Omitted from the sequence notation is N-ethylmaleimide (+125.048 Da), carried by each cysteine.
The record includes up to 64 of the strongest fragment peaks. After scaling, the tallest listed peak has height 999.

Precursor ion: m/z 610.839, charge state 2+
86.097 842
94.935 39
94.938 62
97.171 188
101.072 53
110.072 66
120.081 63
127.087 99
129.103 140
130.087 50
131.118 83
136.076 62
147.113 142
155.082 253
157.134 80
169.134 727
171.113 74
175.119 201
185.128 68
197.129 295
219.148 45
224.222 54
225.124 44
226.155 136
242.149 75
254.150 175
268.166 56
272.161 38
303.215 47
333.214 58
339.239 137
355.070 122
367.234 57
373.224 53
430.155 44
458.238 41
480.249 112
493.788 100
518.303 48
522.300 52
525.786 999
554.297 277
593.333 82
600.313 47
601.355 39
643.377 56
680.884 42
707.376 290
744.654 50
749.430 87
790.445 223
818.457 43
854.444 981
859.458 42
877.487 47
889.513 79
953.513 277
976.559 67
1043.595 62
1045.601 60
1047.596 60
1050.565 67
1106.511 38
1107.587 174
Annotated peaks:
86.097	L/I immonium
120.081	F immonium
127.087	internal GP-CO
129.103	y1-H2O
130.087	y1-NH3
147.113	y1
155.082	internal GP
169.134	internal PV-CO
171.113	b2
197.129	internal PV
254.150	internal GPV
268.166	b3
333.214	y3
339.239	a4
367.234	b4
458.238	internal PVFN
480.249	y4
493.788	y9-CH4SO++
522.300	y10-CH4SO++
525.786	y9++
554.297	y10++
593.333	y5
643.377	y6-CH4SO
707.376	y6
790.445	y7-CH4SO
854.444	y7
889.513	y8-CH4SO
953.513	y8
1043.595	y10-CH4SO
1050.565	y9
1107.587	y10
Candidates, best first: {"IGPVFNIM(ox)SVK": 0.99}
Molecular formula: C56H93N13O15S
Calculated monoisotopic mass: 1219.6635 Da
Bonds covered: 9 of 10
Source protein: LD29171p (Sec71, Q9VJW1)
Taxon: Drosophila melanogaster
Residues the ladder does not order: S9-V10
Likely also present: IQNDEAIAVQAFVEKR (3+, m/z 611.00): y1 175.119, b2 242.149, y2 303.215, y6 749.430, y7 877.487, y8 976.559, y9 1047.596

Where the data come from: The origin of the sample is Drosophila melanogaster. The sample: strain: S2R+; material: cells; genotype: control knockdown (lacZ dsRNA). The sample was digested using trypsin. The peptide ions were fragmented by HCD; the mass spectrometer was Q Exactive Plus.